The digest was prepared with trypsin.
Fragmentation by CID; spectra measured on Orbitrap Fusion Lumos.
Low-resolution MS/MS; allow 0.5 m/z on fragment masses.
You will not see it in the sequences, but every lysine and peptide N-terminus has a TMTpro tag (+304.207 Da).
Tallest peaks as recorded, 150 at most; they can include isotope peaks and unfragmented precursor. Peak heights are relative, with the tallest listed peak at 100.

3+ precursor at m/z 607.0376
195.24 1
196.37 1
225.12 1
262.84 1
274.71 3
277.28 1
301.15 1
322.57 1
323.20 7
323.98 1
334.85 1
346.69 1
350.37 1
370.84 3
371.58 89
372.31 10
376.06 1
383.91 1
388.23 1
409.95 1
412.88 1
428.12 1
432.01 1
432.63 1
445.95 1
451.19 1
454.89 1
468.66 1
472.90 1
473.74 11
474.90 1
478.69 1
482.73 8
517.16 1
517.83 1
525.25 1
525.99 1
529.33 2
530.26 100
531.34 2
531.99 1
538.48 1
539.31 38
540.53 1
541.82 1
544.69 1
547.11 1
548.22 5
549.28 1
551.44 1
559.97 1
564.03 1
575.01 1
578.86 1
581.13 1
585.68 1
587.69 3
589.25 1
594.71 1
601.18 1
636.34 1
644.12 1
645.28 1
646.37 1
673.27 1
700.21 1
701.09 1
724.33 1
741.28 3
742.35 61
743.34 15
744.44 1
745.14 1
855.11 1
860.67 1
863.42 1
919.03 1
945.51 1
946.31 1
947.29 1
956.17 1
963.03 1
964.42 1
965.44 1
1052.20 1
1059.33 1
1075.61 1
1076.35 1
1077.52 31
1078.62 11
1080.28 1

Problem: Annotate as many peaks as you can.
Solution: {"548.22": "y2+ +PK", "274.71": "y2++", "323.20": "y3++ +P", "742.35": "y4+ +P", "371.58": "y4++", "482.73": "b6++", "1077.52": "b7+ +I", "539.31": "b7++", "587.69": "b8++ +P", "473.74": "b6-H2O++", "530.26": "y2-H2O+ or b7-H2O++", "549.28": "y2+ isotope", "743.34": "y4+ isotope", "1078.62": "b7+ isotope"}

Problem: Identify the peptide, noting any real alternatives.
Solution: APQVYTIPPPK, confident

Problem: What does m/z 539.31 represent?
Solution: m/z 539.31 is identified as b7++, representing the first 7 residues (APQVYTI), charge 2+.

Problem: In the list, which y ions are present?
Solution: y2, y3 and y4.

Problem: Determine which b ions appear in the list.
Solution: b6, b7 and b8.